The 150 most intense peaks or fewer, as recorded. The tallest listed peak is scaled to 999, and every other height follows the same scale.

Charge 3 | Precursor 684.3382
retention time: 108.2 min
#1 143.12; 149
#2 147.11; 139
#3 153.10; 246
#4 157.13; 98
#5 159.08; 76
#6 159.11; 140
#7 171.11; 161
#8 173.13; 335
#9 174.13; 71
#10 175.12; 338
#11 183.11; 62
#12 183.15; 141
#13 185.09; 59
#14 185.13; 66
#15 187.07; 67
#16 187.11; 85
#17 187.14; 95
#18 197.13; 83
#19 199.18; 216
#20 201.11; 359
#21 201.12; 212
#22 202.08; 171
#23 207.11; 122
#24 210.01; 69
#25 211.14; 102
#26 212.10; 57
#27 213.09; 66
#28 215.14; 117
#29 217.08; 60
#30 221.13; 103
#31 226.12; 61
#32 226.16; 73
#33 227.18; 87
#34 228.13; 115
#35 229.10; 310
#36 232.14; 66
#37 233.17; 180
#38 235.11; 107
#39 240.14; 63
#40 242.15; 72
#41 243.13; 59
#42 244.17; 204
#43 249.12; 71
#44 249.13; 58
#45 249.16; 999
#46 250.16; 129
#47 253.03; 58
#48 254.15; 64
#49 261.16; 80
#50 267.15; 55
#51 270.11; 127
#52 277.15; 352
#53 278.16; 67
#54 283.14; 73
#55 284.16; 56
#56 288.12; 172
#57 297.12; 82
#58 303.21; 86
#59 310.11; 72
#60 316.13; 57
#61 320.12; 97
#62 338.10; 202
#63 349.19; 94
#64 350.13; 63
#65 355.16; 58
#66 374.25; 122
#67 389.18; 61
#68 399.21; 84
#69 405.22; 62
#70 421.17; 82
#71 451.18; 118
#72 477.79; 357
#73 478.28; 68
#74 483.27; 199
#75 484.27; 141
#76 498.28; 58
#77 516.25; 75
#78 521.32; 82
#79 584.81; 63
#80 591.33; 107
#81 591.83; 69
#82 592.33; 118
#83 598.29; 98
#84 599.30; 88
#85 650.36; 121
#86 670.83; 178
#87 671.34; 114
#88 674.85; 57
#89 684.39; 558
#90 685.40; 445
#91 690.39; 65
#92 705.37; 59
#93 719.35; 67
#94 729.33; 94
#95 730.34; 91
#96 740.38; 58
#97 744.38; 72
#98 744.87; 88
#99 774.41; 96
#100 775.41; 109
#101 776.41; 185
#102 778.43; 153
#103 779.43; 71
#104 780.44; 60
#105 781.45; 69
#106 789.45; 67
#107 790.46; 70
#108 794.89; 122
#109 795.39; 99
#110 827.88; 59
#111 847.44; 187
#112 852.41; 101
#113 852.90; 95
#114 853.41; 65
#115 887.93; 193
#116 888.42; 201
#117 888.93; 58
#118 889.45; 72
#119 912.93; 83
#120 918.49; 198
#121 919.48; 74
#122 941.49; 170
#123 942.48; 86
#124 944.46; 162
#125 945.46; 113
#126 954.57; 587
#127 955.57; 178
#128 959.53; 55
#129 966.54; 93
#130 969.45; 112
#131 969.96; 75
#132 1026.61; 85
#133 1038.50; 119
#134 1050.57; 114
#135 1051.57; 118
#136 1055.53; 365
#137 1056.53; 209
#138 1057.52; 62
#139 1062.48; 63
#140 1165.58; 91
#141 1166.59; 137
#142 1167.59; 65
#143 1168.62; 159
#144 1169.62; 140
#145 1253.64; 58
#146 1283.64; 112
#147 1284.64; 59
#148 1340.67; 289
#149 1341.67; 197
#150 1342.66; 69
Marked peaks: y1 = 175.12 | a2 = 249.16 | a2+i = 250.16 | y4^2 = 261.16 | internal-ADT-H2O = 270.11 | b2 = 277.15 | b2+i = 278.16 | internal-ADT = 288.12 | y2 = 303.21 | internal-FGD = 320.12 | internal-YAD = 350.13 | y3 = 374.25 | internal-YQE = 421.17 | internal-YADT = 451.18 | y4 = 521.32 | y9^2 = 584.81 | y5 = 650.36 | y11^2 = 670.83 | y11^2+i = 671.34 | y12^2 = 744.38 | y12^2+i = 744.87 | y6 = 778.43 | y6+i = 779.43 | y13^2 = 794.89 | y13^2+i = 795.39 | y14^2 = 852.41 | y15^2 = 887.93 | y7 = 941.49 | y7+i = 942.48 | y16^2 = 969.45 | y16^2+i = 969.96 | y8-NH3 = 1038.50 | y8 = 1055.53 | y8+i = 1056.53 | y8+2i = 1057.52 | y9 = 1168.62 | y9+i = 1169.62 | y10 = 1283.64 | y10+i = 1284.64 | y11 = 1340.67 | y11+i = 1341.67 | y11+2i = 1342.66
Candidate sequences: {"IYADTFGDINYQEFAKR": "99%"}
Molecular formula: C94H135N23O29
Calculated mass: 2049.9796 Da
Mass error: +6.4 ppm
Intensity explained: 34%
Cleavages seen: 16 of 16
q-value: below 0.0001
From protein: 116 kDa U5 small nuclear ribonucleoprotein component (Eftud2, O08810)
Measured neutral mass: 2049.993 Da

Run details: Origin (species): Mus musculus. For digestion, trypsin was used. Fragmentation by HCD; spectra measured on Q Exactive Plus.